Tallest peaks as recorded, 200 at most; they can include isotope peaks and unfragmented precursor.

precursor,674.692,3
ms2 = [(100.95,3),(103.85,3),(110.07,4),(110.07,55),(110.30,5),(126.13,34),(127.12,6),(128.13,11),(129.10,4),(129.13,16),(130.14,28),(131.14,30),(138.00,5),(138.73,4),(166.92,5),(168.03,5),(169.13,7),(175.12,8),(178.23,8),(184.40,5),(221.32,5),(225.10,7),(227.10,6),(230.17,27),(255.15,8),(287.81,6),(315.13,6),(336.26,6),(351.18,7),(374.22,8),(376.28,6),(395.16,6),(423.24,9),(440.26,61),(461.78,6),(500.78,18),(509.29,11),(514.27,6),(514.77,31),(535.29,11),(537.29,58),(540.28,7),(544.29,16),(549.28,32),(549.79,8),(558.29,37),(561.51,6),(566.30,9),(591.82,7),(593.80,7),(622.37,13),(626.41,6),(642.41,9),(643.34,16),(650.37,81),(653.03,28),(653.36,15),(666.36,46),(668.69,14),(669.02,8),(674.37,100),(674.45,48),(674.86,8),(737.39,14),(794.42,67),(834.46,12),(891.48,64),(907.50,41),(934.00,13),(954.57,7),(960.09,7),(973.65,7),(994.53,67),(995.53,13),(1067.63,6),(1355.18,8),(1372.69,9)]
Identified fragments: {"175.12": "y1 +R", "440.26": "y4 +PAP", "666.36": "y6 +PE", "737.39": "y7 +A", "794.42": "y8 +G", "907.50": "y9 +L", "994.53": "y10 +S", "566.30": "y11++ +H", "1372.69": "y14 +PSG", "374.22": "b2 +[+229.1629]-SG", "537.29": "b3 +Y", "650.37": "b4 +I", "834.46": "b6 +PS", "891.48": "b7 +G", "514.77": "b8++ +H", "558.29": "b9++ +S", "643.34": "b11++ +LG", "255.15": "y2-NH3", "423.24": "y4-NH3", "549.28": "b9-H2O++", "509.29": "a3", "622.37": "a4", "668.69": "precursor-H2O+++", "225.10": "internal-HS", "227.10": "internal-PE", "110.07": "immonium H", "230.17": "cleaved tag", "126.13": "reporter ion", "127.12": "reporter ion", "128.13": "reporter ion", "129.13": "reporter ion", "130.14": "reporter ion", "131.14": "reporter ion", "549.79": "b9-H2O++ 13C", "669.02": "precursor-H2O+++ 13C", "995.53": "y10 13C"}
Proposed peptide: [+229.1629]-SGYIPSGHSLGAPEPAPR 99%
Share of listed intensity explained: 69%; Taxon: Felis catus; Stretches of unproven order: S1-G2, P5-S6, P13-E14, P15-P17

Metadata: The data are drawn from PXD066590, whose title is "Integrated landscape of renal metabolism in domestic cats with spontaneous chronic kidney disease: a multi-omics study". The sample was prepared from Felis catus. Conditions of this sample: material: kidney medulla. Cleavage enzyme: trypsin. Instrument | Orbitrap Fusion Lumos.